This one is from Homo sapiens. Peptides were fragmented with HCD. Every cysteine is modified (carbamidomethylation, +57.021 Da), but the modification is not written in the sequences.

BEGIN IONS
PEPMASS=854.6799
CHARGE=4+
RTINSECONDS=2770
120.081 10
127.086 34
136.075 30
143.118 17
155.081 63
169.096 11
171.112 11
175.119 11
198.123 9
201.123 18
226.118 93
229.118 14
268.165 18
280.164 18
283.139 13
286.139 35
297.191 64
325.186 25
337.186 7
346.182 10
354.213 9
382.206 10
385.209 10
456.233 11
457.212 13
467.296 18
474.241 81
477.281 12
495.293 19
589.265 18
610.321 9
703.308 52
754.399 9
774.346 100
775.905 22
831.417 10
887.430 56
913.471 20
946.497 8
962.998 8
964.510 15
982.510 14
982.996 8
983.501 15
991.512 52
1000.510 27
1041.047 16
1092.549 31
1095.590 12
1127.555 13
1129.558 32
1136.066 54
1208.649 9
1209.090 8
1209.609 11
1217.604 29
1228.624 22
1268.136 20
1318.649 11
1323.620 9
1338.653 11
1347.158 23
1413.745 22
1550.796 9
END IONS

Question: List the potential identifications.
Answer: PAVGIDLGTTYSCVGVFQHGKVEIIANDQGNR
ID confidence: secure, 98%

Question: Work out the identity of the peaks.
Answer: y1+ +R (175.119); y3+ +GN (346.182); y4+ +Q (474.241); y5+ +D (589.265); y6+ +N (703.308); y7+ +A (774.346); y8+ +I (887.430); y9+ +I (1000.510); y10+ +E (1129.558); y11+ +V (1228.624); y13+ +GK (1413.745); y14+ +H (1550.796); y14++ (775.905); y16++ +FQ (913.471); y17++ +V (962.998); y18++ +G (991.512); y19++ +V (1041.047); y24++ (1347.158); b2+ +PA (169.096); b3+ +V (268.165); b4+ +G (325.186); y4-H2O+ (456.233); y4-NH3+ (457.212); y9-H2O+ (982.510); y15-NH3++ (831.417); y18-NH3++ (982.996); y24-NH3++ (1338.653); a4+ (297.191); int. AV-CO (143.118); int. AV (171.112); int. ID-CO (201.123); int. ID (229.118); int. GID (286.139); int. VGID (385.209); imm. F (120.081); imm. Y (136.075); y18-NH3++ iso1 (983.501)

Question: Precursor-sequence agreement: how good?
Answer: With a calculated m/z of 854.6820, the error comes to -2.5 ppm.

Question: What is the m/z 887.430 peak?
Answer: Ion: y8+. m/z: 887.430. Corresponds to the last 8 residues (IANDQGNR), charge 1+.

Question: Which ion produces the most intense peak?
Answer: The identity of the m/z 774.346 peak is y7+: the last 7 residues (ANDQGNR), charge 1+.